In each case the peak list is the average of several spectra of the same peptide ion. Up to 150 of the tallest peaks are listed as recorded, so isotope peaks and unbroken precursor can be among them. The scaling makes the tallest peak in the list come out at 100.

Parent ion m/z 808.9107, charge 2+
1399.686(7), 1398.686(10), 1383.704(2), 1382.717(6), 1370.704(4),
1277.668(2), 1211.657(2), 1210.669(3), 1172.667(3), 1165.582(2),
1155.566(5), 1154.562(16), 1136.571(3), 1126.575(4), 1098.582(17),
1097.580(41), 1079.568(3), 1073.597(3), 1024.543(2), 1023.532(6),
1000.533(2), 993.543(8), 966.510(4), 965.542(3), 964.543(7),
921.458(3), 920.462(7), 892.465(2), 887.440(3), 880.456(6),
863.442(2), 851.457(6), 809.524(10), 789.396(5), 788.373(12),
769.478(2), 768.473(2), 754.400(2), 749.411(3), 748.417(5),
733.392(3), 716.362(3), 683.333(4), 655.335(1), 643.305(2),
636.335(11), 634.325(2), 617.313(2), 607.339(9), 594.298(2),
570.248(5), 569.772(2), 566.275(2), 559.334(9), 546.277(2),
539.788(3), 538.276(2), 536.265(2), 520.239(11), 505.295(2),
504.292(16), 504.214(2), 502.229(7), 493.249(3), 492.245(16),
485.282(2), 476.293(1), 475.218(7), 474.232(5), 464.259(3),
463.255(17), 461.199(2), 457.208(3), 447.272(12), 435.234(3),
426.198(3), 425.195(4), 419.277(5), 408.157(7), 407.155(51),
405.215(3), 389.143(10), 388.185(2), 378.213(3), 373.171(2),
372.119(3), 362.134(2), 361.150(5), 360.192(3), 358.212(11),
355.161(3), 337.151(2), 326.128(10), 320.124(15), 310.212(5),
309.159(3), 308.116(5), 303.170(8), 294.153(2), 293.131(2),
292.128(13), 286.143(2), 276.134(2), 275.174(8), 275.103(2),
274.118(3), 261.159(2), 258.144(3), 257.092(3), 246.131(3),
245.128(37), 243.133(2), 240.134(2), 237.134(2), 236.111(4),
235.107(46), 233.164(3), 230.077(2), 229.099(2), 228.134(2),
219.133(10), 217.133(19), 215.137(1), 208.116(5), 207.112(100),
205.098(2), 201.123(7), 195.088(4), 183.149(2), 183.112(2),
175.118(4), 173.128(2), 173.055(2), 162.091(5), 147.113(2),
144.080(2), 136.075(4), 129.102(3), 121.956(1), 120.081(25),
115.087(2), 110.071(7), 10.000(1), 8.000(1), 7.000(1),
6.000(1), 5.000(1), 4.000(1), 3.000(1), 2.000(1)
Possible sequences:
1) SFGDIPLVHGMPFIS	99%
Modifications: none
Formula: C76H113N17O20S
Source protein: PTS system galactitol-specific EIIB component (gatB, P37188)
Organism: Escherichia coli
Residues whose order the peaks leave open: S1-F2, P12-F13, I14-S15
Identified fragments: 110.071: H immonium, 120.081: F immonium, 173.055: int. GD, 195.088: int. HG, 201.123: y(2)-H2O+, 205.098: int. FG, 207.112: a(2)+, 208.116: a(2)+ iso1, 217.133: int. PF-CO, 219.133: y(2)+, 229.099: int. MP, 233.164: int. FI-CO, 235.107: b(2)+, 236.111: b(2)+ iso1, 237.134: int. VH, 245.128: int. PF, 246.131: int. PF iso1, 261.159: int. FI, 274.118: b(3)-H2O+, 286.143: int. GDI, 292.128: b(3)+, 293.131: b(3)+ iso1, 294.153: int. VHG, 310.212: int. PLV, 320.124: int. FGD, 326.128: int. HGM, 358.212: int. PFI, 389.143: b(4)-H2O+, 407.155: b(4)+, 408.157: b(4)+ iso1, 425.195: int. VHGM, 447.272: int. PLVH, 463.255: y(4)+, 464.259: y(4)+ iso1, 492.245: a(5)+, 493.249: a(5)+ iso1, 502.229: b(5)-H2O+, 504.292: int. PLVHG, 505.295: int. PLVHG iso1, 520.239: b(5)+, 594.298: y(5)+, 788.373: y(7)+, 887.440: y(8)+, 966.510: b(9)+, 1000.533: y(9)+, 1023.532: b(10)+, 1024.543: b(10)+ iso1, 1079.568: y(10)-H2O+, 1097.580: y(10)+, 1098.582: y(10)+ iso1, 1126.575: a(11)+, 1154.562: b(11)+, 1155.566: b(11)+ iso1, 1210.669: y(11)+, 1211.657: y(11)+ iso1, 1370.704: a(13)+, 1382.717: y(13)+, 1383.704: y(13)+ iso1, 1398.686: b(13)+, 1399.686: b(13)+ iso1

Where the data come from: The sample under study is from Escherichia coli. Fragmentation type: HCD.